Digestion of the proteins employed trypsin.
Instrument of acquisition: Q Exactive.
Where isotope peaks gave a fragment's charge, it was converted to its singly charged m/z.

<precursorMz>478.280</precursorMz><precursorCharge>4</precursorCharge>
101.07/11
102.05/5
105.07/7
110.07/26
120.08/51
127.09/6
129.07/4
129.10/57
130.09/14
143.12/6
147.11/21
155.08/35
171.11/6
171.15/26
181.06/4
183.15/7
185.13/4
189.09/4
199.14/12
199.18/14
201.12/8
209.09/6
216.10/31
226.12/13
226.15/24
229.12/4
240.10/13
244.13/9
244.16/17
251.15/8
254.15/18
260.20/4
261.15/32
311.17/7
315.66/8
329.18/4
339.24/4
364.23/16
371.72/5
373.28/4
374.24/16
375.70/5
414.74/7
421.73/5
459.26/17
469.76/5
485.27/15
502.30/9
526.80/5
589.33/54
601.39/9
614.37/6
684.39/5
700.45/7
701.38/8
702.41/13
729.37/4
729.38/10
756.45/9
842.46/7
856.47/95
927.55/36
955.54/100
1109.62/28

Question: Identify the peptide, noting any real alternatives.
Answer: LLHIHQNVPGVLSQINK
Assignment confidence: 99%

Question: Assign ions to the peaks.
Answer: 147.11 -> y1; 261.15 -> y2; 374.24 -> y3; 502.30 -> y4; 589.33 -> y5; 702.41 -> y6; 842.46 -> y15++; 364.23 -> b3; 614.37 -> b5; 371.72 -> b6++; 856.47 -> b7; 955.54 -> b8; 526.80 -> b9++; 1109.62 -> b10; 129.10 -> y1-H2O; 130.09 -> y1-NH3; 244.13 -> y2-NH3; 485.27 -> y4-NH3; 684.39 -> y6-H2O; 469.76 -> b8-NH3++; 199.18 -> a2; 927.55 -> a8; 127.09 -> internal PG-CO; 155.08 -> internal PG; 201.12 -> internal LS; 216.10 -> internal SQ; 251.15 -> internal LH; 254.15 -> internal VPG; 311.17 -> internal NVP; 329.18 -> internal LSQ; 101.07 -> Imm-Q; 110.07 -> Imm-H

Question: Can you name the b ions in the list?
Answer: b3, b5, b6, b7, b8, b9 and b10.

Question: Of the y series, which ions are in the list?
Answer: y1, y2, y3, y4, y5, y6 and y15.

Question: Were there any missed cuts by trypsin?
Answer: No, none.